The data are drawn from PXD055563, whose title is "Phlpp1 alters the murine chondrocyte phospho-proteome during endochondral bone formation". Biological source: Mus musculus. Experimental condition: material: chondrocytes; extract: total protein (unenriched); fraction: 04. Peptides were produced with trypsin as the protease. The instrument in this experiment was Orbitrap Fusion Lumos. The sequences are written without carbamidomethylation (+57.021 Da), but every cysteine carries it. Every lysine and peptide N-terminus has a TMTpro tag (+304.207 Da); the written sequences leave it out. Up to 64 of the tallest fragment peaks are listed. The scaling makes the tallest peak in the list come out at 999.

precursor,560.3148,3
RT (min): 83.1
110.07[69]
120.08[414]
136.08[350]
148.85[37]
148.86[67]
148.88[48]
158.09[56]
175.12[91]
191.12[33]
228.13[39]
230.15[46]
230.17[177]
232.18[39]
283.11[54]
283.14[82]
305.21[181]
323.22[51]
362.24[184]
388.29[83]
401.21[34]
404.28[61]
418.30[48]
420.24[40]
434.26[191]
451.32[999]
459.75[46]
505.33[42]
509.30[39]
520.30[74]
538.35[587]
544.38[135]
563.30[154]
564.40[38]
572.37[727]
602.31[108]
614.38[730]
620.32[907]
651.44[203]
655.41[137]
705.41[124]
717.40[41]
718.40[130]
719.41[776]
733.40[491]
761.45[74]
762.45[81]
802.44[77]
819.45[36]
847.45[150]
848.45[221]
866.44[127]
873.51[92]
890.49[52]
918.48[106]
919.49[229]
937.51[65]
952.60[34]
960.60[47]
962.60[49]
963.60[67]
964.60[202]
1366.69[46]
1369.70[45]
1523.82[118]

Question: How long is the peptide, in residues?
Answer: Peptide length = 9 residues.

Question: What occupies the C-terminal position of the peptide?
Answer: Lysine, K.

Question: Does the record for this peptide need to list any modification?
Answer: None to report.

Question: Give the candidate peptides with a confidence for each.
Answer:
  EEGLNAFYK (prob. 99%)

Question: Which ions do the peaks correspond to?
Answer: y1 = 451.32, y2 = 614.38, y3 = 761.45, b1 = 434.26, b2 = 563.30, b3 = 620.32, b4 = 733.40, b5 = 847.45, b6 = 918.48, b3-H2O = 602.31, a4 = 705.41, a5 = 819.45, a6 = 890.49, int LN = 228.13, imm F = 120.08, imm Y = 136.08, whole tag = 305.21

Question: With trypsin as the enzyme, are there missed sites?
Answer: The peptide contains none.

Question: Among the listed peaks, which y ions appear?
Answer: y1, y2 and y3.